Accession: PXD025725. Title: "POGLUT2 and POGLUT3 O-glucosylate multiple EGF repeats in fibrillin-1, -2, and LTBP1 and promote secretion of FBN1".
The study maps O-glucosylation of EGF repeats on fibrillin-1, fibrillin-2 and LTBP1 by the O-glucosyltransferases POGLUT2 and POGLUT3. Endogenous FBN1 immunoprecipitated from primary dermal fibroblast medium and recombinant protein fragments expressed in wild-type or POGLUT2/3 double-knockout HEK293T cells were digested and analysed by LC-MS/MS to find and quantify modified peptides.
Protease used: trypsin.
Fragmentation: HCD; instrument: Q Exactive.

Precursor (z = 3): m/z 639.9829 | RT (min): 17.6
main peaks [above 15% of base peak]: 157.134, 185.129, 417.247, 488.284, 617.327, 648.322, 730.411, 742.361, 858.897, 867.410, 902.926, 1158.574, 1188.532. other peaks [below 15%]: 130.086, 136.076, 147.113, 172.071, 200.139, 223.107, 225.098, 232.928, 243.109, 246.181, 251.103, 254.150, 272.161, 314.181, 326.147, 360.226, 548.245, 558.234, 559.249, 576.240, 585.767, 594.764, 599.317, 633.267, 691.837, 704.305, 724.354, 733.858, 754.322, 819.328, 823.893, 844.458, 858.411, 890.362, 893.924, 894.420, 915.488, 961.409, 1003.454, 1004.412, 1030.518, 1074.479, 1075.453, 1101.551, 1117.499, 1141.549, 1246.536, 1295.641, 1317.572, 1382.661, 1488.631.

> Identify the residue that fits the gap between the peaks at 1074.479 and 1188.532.
The spacing of 114.053 matches asparagine (N), whose residue mass is 114.043.

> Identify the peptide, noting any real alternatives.
LASYTSHGADANLEAGNVK (secure, 99%)

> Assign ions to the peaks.
mz,ion
130.086,y1-17
136.076,imm(Y)
147.113,y1
157.134,a2
172.071,internal-GN
185.129,b2
223.107,internal-SY-28
225.098,internal-SH
243.109,internal-AGN
246.181,y2
251.103,internal-SY
254.150,b3-18
272.161,b3
326.147,internal-TSH
360.226,y3
417.247,y4
488.284,y5
585.767,b12-18^2+
594.764,b12^2+
599.317,y6-18
617.327,y6
648.322,y13^2+
691.837,y14^2+
730.411,y7
742.361,y15^2+
823.893,y16^2+
844.458,y8
858.411,y17-18^2+
858.897,y17-17^2+
867.410,y17^2+
893.924,y18-18^2+
894.420,y18-17^2+
902.926,y18^2+
915.488,y9
1003.454,b10
1030.518,y10
1074.479,b11
1101.551,y11
1141.549,y12-17
1158.574,y12
1188.532,b12
1295.641,y13
1382.661,y14

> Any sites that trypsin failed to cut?
Zero missed sites.

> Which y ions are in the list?
y1, y2, y3, y4, y5, y6, y7, y8, y9, y10, y11, y12, y13, y14, y15, y16, y17 and y18.